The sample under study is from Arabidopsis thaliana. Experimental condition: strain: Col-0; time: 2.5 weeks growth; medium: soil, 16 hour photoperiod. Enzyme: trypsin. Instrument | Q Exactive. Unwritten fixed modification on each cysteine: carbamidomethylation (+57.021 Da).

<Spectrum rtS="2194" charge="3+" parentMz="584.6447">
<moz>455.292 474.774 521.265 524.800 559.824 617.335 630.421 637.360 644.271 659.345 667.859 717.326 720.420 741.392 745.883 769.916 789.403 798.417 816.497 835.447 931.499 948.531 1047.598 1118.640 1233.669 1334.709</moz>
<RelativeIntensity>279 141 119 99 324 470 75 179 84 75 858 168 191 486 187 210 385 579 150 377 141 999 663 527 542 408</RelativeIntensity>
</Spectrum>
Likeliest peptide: GVNFTN(deam)AVIDRVNFGK
Match confidence: 99%
Mods: deamidation on N6; Molecular formula: C78H122N22O24; Monoisotopic mass: 1750.9002 Da; Error: +6.9 ppm; Share of listed intensity explained: 82%; Backbone bonds with an ion: 9 of 15; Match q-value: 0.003; Precursor neutral mass: 1750.912 Da; Residues the ladder does not order: G1-V2, R11-K16
Peaks accounted for: 948.531 y8, 667.859 y12²⁺, 1047.598 y9, 798.417 y14²⁺, 1233.669 y11, 1118.640 y10, 741.392 y13²⁺, 617.335 y11²⁺, 1334.709 y12, 789.403 y14-H2O²⁺, 835.447 y7, 559.824 y10²⁺, 720.420 y6, 474.774 y8²⁺, 931.499 y8-NH3, 659.345 y12-NH3²⁺